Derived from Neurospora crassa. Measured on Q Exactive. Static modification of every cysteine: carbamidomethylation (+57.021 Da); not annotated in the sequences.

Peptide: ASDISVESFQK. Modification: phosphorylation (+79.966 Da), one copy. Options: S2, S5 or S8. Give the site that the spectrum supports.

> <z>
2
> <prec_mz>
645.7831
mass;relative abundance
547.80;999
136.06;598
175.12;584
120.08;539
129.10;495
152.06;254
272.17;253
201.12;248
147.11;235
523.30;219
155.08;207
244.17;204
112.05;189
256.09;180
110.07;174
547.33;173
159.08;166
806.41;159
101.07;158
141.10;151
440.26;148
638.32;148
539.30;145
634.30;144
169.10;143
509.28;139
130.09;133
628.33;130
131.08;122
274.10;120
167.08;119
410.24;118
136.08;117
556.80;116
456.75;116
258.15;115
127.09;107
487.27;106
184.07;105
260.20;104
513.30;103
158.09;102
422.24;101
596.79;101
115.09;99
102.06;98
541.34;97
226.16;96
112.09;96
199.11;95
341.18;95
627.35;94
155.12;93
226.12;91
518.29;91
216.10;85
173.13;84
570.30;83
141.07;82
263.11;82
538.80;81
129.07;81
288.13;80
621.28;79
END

The modified residue is S5: ASDIS(+79.97)VESFQK. S5 fits b2 at 159.08 and b3 at 274.10; the alternative, S2, fails to. Compatible with y4 at 509.28 and y5 at 638.32: S5. Not compatible: S8.

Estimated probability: 0.99
Assigned peaks:
- 101.07: imm(Q)
- 102.06: imm(E)
- 120.08: imm(F)
- 129.10: y1-H2O
- 130.09: y1-NH3
- 131.08: a2
- 141.07: b2-H2O
- 147.11: y1
- 159.08: b2
- 256.09: b3-H2O
- 258.15: y2-NH3
- 274.10: b3
- 422.24: y3
- 509.28: y4
- 596.79: prec-H3PO4++
- 621.28: y5-NH3
- 638.32: y5
- 806.41: y7-H3PO4